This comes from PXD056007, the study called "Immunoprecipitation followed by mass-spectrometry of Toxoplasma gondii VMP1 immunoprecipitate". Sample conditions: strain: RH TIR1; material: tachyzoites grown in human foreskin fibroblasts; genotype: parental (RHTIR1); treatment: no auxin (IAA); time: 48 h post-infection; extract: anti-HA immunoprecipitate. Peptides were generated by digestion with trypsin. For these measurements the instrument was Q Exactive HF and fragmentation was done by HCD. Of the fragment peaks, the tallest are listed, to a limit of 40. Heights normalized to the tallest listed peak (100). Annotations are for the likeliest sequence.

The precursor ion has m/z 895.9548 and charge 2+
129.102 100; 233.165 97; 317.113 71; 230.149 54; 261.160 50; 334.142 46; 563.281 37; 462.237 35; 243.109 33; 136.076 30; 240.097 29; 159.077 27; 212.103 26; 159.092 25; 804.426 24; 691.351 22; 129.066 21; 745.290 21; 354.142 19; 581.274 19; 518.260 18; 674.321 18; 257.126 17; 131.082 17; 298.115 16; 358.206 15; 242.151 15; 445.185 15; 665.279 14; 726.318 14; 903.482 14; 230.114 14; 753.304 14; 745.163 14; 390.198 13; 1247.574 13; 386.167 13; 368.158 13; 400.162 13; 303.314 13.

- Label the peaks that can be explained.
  {"159.09": "imm W", "233.17": "a2", "261.16": "b2", "334.14": "y2", "358.21": "int QTK", "368.16": "int EQQ-H2O", "386.17": "int EQQ", "390.20": "b3", "462.24": "y3", "518.26": "b4", "563.28": "y4", "674.32": "y5-NH3", "691.35": "y5", "804.43": "y6", "903.48": "y7"}

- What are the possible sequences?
  FLEQQNQVLQTKWE
Match confidence: high
Close rivals: none found

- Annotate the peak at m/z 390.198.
  m/z: 390.198 | Ion: b3 | Description: the first 3 residues (FLE), charge 1+

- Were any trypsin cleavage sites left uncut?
  The peptide has 1, after K12.

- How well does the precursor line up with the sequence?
  The calculated value is m/z 895.9572, and the resulting error is -2.7 ppm.

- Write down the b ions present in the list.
  b2, b3 and b4.